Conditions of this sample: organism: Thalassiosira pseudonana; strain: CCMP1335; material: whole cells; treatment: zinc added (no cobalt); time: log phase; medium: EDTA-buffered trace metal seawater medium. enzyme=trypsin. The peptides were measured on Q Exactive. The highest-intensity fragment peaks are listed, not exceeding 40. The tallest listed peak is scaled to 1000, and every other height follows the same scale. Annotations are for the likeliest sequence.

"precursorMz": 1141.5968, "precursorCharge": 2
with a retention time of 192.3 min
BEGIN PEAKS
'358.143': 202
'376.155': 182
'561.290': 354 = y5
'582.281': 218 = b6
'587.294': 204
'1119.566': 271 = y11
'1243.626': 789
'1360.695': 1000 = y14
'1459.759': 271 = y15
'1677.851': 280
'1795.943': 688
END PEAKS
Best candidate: DGPVNVLQVGALSGDISVGDLEK
ID confidence: 60%
Observed mass: 2281.179 Da